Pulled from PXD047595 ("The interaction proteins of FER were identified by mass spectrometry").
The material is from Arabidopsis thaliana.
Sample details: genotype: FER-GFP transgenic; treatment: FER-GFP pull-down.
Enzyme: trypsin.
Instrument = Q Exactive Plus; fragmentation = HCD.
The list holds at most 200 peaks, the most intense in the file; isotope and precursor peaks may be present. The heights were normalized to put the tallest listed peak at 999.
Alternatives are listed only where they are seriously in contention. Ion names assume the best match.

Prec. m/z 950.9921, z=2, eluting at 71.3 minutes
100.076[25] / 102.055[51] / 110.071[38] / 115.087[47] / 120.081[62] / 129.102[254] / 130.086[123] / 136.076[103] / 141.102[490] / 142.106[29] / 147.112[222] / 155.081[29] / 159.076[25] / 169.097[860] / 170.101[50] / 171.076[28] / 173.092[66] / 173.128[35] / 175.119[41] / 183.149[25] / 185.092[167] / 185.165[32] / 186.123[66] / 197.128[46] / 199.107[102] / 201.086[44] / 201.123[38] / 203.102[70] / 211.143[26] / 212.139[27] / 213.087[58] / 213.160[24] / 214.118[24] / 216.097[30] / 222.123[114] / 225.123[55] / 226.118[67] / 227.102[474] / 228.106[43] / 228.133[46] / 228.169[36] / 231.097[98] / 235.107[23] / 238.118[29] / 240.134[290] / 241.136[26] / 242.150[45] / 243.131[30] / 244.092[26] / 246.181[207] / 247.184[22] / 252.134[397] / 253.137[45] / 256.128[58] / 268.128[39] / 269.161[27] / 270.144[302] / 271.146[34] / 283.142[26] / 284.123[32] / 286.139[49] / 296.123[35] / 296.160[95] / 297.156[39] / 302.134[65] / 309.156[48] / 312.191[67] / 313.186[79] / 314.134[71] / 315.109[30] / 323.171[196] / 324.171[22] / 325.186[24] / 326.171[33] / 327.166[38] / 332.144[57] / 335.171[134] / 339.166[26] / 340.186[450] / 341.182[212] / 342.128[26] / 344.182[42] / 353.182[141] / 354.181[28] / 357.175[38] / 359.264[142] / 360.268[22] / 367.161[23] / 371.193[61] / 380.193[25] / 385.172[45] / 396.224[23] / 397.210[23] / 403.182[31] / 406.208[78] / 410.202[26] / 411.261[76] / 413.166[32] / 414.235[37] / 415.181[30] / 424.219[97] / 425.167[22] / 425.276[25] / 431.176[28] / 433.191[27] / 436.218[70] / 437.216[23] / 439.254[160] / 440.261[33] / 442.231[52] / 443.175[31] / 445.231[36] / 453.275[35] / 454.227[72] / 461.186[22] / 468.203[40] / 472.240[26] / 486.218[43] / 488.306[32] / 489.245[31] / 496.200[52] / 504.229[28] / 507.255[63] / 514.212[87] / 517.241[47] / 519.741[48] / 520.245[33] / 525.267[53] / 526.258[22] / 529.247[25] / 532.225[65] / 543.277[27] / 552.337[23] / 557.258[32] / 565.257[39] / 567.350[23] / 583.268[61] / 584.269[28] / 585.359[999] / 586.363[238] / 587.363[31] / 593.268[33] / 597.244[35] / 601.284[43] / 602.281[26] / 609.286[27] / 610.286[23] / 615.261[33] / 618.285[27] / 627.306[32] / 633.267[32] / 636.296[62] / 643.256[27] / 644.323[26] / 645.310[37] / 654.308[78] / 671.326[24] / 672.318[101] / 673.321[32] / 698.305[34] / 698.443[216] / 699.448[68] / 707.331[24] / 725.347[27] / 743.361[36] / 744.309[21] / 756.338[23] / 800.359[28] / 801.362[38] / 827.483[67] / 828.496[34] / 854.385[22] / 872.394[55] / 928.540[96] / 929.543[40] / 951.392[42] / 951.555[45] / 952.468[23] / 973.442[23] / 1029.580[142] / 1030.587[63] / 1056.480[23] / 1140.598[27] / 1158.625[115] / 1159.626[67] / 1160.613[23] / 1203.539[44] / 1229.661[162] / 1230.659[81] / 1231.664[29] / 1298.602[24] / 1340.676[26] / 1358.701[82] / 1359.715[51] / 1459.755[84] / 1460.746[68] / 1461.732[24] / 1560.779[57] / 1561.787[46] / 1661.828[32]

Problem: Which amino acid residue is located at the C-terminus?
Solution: Lysine [K].

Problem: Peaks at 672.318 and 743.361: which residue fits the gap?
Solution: The spacing of 71.043 matches alanine (A), whose residue mass is 71.037.

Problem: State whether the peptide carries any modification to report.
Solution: No.

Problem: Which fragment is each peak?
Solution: 102.055 = imm. E, 129.102 = y1-H2O, 130.086 = y1-NH3, 141.102 = a2, 142.106 = a2 iso1, 147.112 = y1, 155.081 = internal AT-H2O, 169.097 = b2, 170.101 = b2 iso1, 173.092 = internal AT, 183.149 = internal LP-CO, 185.092 = internal TT-H2O, 185.165 = internal IV-CO, 199.107 = internal PE-CO, 201.086 = internal EA, 203.102 = internal TT, 211.143 = internal LP, 212.139 = a3, 213.087 = internal TE-H2O, 213.160 = internal IV, 222.123 = b3-H2O, 225.123 = internal EL-H2O, 227.102 = internal PE, 228.106 = internal PE iso1, 228.169 = y2-H2O, 231.097 = internal TE, 240.134 = b3, 241.136 = b3 iso1, 243.131 = internal EL, 246.181 = y2, 247.184 = y2 iso1, 252.134 = internal PAT-H2O, 253.137 = internal PAT-H2O iso1, 270.144 = internal PAT, 271.146 = internal PAT iso1, 284.123 = internal TEA-H2O, 302.134 = internal TEA, 313.186 = a4, 314.134 = internal TTE-H2O, 323.171 = b4-H2O, 324.171 = b4-H2O iso1, 326.171 = internal TEL-H2O, 332.144 = internal TTE, 340.186 = internal ELP, 341.182 = b4, 344.182 = internal TEL, 359.264 = y3, 360.268 = y3 iso1, 371.193 = internal PATT, 403.182 = internal TTEA, 414.235 = a5, 424.219 = b5-H2O, 431.176 = internal TEAE, 433.191 = internal TTTE, 439.254 = internal PEIV, 440.261 = internal PEIV iso1, 442.231 = b5, 445.231 = internal TTEL, 461.186 = internal ETTE, 472.240 = internal PATTT, 488.306 = y4, 525.267 = b6-H2O, 543.277 = b6, 567.350 = y5-H2O, 585.359 = y5, 586.363 = y5 iso1, 587.363 = y5 iso2, 601.284 = internal PATTTE, 644.323 = a7, 654.308 = b7-H2O, 672.318 = b7, 673.321 = b7 iso1, 698.443 = y6, 699.448 = y6 iso1, 725.347 = b8-H2O, 743.361 = b8, 827.483 = y7, 854.385 = b9-H2O, 872.394 = b9, 928.540 = y8, 929.543 = y8 iso1, 973.442 = b10, 1029.580 = y9, 1030.587 = y9 iso1, 1056.480 = b11-H2O, 1158.625 = y10, 1159.626 = y10 iso1, 1203.539 = b12, 1229.661 = y11, 1230.659 = y11 iso1, 1231.664 = y11 iso2, 1298.602 = b13-H2O, 1358.701 = y12, 1359.715 = y12 iso1, 1459.755 = y13, 1460.746 = y13 iso1

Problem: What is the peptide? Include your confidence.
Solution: APATTTEAETTELPEIVK
Chance of being right: 0.99
Close rivals: none

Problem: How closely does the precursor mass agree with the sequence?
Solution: Calculated m/z 950.9911 implies an error of +1.0 ppm.